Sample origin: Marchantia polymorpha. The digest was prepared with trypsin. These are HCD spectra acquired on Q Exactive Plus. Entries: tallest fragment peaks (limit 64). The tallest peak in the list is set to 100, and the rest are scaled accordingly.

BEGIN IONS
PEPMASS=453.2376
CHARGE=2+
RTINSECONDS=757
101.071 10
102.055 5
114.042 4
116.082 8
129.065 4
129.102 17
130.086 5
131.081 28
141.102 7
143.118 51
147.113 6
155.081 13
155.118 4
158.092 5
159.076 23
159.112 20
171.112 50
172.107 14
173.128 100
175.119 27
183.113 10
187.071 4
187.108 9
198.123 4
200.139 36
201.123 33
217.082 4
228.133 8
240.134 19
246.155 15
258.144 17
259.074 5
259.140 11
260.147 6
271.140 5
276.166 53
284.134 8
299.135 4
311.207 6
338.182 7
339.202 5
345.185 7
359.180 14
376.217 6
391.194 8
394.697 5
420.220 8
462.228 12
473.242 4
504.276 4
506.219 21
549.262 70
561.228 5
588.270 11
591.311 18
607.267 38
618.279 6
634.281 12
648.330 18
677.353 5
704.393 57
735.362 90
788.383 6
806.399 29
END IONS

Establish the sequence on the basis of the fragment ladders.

The precursor m/z of 453.2376 at charge 2+ translates to a neutral mass of 904.461 Da.

From a start of water plus a proton (19.018), the y ions read from the C-terminal end:
y1 175.119: +156.101 = R
y2 246.155: +71.036 = A
y4 462.228: +216.073 = a mass that would fit D + T, or E + S
y5 549.262: +87.034 = S
y6 648.330: +99.068 = V
y7 735.362: +87.032 = S
y8 806.399: +71.037 = A
Delta mass, final y ion to intact peptide (MH+): 99.07 = V

b fragments, read from the N-terminus, starting with one proton (1.007):
b2 171.112: +170.105 = a mass that would fit A + V, or G + L/I
b3 258.144: +87.032 = S

Sequence with mass gaps: VASVS<216.073>AR.

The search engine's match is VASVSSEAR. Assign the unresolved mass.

216.073: SE, 216.075 by calculation
The whole peptide comes to 904.461 Da, against 904.461 measured.

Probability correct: 99%
Assigned peaks: 102.055 is immonium E, 143.118 is a2, 158.092 is y1-17, 171.112 is b2, 175.119 is y1, 240.134 is b3-18, 246.155 is y2, 258.144 is b3, 339.202 is b4-18, 359.180 is y7-18(2+), 394.697 is y8-18(2+), 462.228 is y4, 549.262 is y5, 648.330 is y6, 735.362 is y7, 788.383 is y8-18, 806.399 is y8